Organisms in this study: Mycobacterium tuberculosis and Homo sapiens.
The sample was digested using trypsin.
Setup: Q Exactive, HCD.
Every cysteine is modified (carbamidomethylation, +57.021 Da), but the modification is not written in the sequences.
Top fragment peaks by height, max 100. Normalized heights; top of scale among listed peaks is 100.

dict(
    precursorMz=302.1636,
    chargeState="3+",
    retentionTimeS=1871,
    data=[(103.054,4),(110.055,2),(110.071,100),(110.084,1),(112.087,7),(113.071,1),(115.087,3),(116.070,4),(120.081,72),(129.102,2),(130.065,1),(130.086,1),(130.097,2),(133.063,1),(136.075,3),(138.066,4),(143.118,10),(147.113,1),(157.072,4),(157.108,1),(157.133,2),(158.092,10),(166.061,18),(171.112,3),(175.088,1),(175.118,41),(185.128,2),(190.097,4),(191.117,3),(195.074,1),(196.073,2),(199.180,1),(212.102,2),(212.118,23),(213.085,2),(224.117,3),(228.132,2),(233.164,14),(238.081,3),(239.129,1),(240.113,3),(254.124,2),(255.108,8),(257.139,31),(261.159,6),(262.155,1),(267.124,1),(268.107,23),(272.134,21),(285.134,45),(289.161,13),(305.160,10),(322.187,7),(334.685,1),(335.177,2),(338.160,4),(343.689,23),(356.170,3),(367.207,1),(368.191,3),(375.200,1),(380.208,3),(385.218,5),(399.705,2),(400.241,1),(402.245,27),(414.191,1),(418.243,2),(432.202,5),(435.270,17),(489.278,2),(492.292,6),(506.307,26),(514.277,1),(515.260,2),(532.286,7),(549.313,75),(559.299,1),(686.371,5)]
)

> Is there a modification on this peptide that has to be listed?
No modification to report.

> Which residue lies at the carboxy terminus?
The residue is arginine (R).

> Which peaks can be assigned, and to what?
175.118: y1 +R; 289.161: y2 +N; 402.245: y3 +L; 549.313: y4 +F; 686.371: y5 +H; 343.689: y5++; 356.170: b3 +AFH; 157.108: y1-H2O; 158.092: y1-NH3; 272.134: y2-NH3; 385.218: y3-NH3; 532.286: y4-NH3; 335.177: y5-NH3++; 338.160: b3-H2O; 191.117: a2; 228.132: LN internal; 233.164: FL-CO internal; 257.139: FH-CO internal; 261.159: FL internal; 285.134: FH internal; 375.200: FLN internal; 432.202: FHF internal; 110.071: imm(H); 112.087: imm(R-NH3); 120.081: imm(F)

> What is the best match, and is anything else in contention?
AFHFLNR (secure, 99%)

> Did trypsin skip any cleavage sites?
No missed cleavages.

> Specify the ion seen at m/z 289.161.
The peak at m/z 289.161 comes from y2, that is, the last 2 residues (NR), charge 1+.

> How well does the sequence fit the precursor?
The mass error is -2.8 ppm, as the calculated m/z is 302.1644.

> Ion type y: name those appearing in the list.
y1, y2, y3, y4 and y5.